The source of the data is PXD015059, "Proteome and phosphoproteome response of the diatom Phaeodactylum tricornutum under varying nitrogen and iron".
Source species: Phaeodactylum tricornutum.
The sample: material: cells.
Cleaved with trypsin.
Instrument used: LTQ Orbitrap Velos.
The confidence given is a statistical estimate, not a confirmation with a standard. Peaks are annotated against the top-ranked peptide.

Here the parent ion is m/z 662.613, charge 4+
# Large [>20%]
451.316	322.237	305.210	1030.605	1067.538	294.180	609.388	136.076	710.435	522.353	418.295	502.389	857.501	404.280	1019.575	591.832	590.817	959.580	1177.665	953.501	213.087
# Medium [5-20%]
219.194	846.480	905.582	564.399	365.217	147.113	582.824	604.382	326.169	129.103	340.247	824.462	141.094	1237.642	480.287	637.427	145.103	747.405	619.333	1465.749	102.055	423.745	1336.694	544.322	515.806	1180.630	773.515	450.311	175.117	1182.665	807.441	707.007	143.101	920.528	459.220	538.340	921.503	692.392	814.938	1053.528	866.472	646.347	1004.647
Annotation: 451.32: y1 +K(+304.21), 522.35: y2 +A, 609.39: y3 +S, 710.44: y4 +T, 857.50: y5 +F, 1182.67: y8 +PDI, 591.83: y8^2, 418.30: b1 +(+304.21)-L, 604.38: b2 +W, 824.46: b4 +GY, 953.50: b5 +E, 1067.54: b6 +N, 1180.63: b7 +L, 1237.64: b8 +G, 1336.69: b9 +V, 1465.75: b10 +E, 582.82: y8-H2O^2, 326.17: internal VEP, 102.06: immonium E, 136.08: immonium Y, 305.21: cleaved tag
Possible sequences:
#1 (+304.21)-LWGYENLGVEPDIFTSAK(+304.21) | 99%
Modifications: an iTRAQ 8-plex tag on the N-terminus and an iTRAQ 8-plex tag on K18; Monoisotopic mass: 2646.4155 Da; Explained intensity: 44%; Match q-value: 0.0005; Precursor neutral mass: 2646.423 Da; Residues the ladder does not order: G3-Y4, P11-I13